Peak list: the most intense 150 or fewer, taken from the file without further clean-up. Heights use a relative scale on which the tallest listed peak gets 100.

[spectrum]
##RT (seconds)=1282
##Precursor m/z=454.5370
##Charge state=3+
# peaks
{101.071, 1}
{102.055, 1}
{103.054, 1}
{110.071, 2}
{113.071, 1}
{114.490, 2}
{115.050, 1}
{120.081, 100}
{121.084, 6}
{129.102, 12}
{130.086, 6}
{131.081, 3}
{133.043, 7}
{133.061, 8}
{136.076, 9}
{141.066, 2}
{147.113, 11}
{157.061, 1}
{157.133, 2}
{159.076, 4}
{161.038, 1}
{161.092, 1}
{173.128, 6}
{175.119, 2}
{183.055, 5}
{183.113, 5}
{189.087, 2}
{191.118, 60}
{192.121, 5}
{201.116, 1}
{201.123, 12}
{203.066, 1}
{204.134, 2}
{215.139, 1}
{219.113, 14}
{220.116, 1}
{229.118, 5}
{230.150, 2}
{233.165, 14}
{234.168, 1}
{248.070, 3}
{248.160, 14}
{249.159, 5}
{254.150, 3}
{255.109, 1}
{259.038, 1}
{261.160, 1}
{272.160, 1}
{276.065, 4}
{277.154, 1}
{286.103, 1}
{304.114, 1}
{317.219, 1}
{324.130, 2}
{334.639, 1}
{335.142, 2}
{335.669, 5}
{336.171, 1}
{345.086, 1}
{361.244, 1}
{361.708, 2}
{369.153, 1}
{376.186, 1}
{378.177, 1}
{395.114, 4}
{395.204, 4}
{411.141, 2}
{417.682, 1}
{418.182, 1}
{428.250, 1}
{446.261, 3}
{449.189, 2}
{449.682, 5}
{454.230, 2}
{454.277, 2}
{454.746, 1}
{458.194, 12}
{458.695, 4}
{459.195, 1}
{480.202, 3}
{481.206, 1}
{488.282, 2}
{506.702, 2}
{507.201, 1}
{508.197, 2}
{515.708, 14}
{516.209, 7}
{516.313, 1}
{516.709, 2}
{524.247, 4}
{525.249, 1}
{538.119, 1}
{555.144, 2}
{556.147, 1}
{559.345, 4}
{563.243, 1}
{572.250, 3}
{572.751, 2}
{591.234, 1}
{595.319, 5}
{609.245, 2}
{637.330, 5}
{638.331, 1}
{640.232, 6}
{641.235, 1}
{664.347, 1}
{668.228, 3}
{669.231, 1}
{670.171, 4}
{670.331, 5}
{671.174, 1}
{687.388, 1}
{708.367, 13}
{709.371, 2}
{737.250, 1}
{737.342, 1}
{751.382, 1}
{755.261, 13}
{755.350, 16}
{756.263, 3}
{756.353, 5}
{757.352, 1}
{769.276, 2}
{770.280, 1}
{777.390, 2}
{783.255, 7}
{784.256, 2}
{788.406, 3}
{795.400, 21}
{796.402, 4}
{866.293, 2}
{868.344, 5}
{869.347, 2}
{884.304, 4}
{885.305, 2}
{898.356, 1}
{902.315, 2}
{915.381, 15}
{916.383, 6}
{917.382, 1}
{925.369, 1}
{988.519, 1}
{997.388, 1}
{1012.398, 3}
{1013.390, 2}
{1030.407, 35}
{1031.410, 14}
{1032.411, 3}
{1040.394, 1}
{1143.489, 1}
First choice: AFIDC(cam)C(cam)N(-nh3)HITK - 75%
Assigned peaks: {"110.071": "immonium H", "120.081": "immonium F", "121.084": "immonium F isotope", "129.102": "y1-H2O", "130.086": "y1-NH3", "133.043": "immonium C(cam)", "147.113": "y1", "191.118": "a2", "192.121": "a2 isotope", "201.123": "int(ID-CO)", "215.139": "int(IT)", "219.113": "b2", "220.116": "b2 isotope", "229.118": "int(ID)", "230.150": "y2-H2O", "233.165": "int(FI-CO)", "234.168": "int(FI-CO) isotope", "248.070": "int(DC(cam)-CO)", "248.160": "y2", "261.160": "int(FI)", "276.065": "int(DC(cam))", "361.244": "y3", "376.186": "int(FID)", "378.177": "y6 2+", "395.114": "int(C(cam)N(-nh3)H)", "449.189": "y7-H2O 2+", "449.682": "y7-NH3 2+", "458.194": "y7 2+", "458.695": "y7 2+ isotope", "459.195": "y7 2+ 2nd isotope", "506.702": "y8-H2O 2+", "507.201": "y8-H2O 2+ isotope", "508.197": "int(C(cam)N(-nh3)HI)", "515.708": "y8 2+", "516.209": "y8 2+ isotope", "516.709": "y8 2+ 2nd isotope", "555.144": "int(C(cam)C(cam)N(-nh3)H)", "556.147": "int(C(cam)C(cam)N(-nh3)H) isotope", "563.243": "y9-H2O 2+", "572.250": "y9 2+", "572.751": "y9 2+ isotope", "595.319": "y5", "737.342": "y6-H2O", "755.350": "y6", "756.353": "y6 isotope", "757.352": "y6 2nd isotope", "898.356": "y7-NH3", "915.381": "y7", "916.383": "y7 isotope", "917.382": "y7 2nd isotope", "1012.398": "y8-H2O", "1030.407": "y8", "1031.410": "y8 isotope", "1032.411": "y8 2nd isotope", "1143.489": "y9"}

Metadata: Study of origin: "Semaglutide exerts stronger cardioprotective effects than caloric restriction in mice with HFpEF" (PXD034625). Organism: Mus musculus. Recorded for this sample: material: blood plasma. Enzyme used for proteolysis: trypsin. Acquired with HCD fragmentation.